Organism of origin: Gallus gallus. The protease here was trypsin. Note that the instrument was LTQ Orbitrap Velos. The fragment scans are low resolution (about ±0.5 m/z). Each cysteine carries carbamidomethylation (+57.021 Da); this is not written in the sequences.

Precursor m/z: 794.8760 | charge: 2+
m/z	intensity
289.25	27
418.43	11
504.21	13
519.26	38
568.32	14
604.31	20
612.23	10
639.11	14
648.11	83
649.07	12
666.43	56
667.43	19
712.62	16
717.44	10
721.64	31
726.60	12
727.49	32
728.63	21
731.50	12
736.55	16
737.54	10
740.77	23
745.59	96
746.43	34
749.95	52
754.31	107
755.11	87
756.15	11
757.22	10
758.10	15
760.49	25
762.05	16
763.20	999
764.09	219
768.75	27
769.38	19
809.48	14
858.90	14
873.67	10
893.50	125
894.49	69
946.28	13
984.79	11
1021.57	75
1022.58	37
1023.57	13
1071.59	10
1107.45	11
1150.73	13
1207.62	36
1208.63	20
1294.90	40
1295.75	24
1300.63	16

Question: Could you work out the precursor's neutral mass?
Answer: Multiplying (m/z − 1.00728) by 2 gives a neutral mass of 1587.737 Da.

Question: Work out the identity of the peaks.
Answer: 289.25 y2; 519.26 y4; 666.43 y5; 893.50 y7; 1021.57 y8; 1207.62 y10; 604.31 y10(2+); 648.11 y11(2+); 721.64 y12(2+); 809.48 b7; 1300.63 b11; 667.43 y5+i; 894.49 y7+i; 1022.58 y8+i; 1208.63 y10+i

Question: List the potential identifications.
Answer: M(+15.99)FSGEKINFTENR, 0.99

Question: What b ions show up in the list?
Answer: b7 and b11.